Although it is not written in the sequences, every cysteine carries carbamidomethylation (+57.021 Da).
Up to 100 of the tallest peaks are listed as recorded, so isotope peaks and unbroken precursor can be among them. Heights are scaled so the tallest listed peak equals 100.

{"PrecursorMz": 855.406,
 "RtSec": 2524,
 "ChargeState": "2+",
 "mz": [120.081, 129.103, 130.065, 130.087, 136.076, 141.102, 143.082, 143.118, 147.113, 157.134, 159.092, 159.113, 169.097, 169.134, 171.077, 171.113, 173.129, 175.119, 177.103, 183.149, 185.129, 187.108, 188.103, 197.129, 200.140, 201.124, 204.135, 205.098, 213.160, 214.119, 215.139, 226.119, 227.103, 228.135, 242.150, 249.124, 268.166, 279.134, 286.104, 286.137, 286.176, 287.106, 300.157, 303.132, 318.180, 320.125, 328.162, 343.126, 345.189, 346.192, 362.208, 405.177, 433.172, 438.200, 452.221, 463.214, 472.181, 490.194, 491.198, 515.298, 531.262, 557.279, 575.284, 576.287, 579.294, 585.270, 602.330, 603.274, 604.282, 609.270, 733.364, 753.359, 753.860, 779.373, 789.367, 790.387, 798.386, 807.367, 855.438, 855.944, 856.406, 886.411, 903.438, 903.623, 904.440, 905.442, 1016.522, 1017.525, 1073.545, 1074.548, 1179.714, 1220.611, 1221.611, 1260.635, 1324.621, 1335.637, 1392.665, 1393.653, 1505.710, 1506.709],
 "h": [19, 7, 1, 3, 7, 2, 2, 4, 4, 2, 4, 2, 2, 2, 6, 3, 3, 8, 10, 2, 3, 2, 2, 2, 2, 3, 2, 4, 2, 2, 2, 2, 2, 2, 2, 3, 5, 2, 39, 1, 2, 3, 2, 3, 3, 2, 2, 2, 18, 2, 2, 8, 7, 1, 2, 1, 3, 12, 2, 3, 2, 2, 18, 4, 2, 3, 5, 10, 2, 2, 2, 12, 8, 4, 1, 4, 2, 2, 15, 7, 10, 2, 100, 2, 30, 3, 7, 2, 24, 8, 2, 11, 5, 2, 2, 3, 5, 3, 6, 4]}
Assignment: GFP[+15.9949]GDFGLP[+15.9949]GMSGLP[+15.9949]GR
Reliability: 0.75
Lower-ranked matches: none
Measured neutral mass: 1708.797 Da
Matched peaks:
  175.119 y1+
  345.189 y3+
  515.298 y5+
  602.330 y6+
  733.364 y7+
  790.387 y8+
  903.438 y9+
  452.221 y9++
  1016.522 y10+
  1073.545 y11+
  1220.611 y12+
  1335.637 y13+
  1392.665 y14+
  1505.710 y15+
  753.359 y15++
  205.098 b2+
  490.194 b5+
  807.367 b8+
  328.162 y3-NH3+
  886.411 y9-NH3+
  472.181 b5-H2O+
  177.103 a2+
  779.373 a8+
  143.082 internal-P[+15.9949]G-CO
  143.118 internal-GL-CO
  171.077 internal-P[+15.9949]G
  171.113 internal-GL
  286.104 internal-P[+15.9949]GD
  318.180 internal-FGL
  320.125 internal-GDF
  433.172 internal-FP[+15.9949]GD
  603.274 internal-P[+15.9949]GDFGL
  120.081 immonium F
  287.106 internal-P[+15.9949]GD M+1
  346.192 y3+ M+1
  491.198 b5+ M+1
  604.282 internal-P[+15.9949]GDFGL M+1
  753.860 y15++ M+1
  904.440 y9+ M+1
  905.442 y9+ M+2
  1017.525 y10+ M+1
  1074.548 y11+ M+1
  1221.611 y12+ M+1
  1506.709 y15+ M+1

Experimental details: Peptides were produced with trypsin as the protease. Tandem mass spectra were obtained on Q Exactive HF.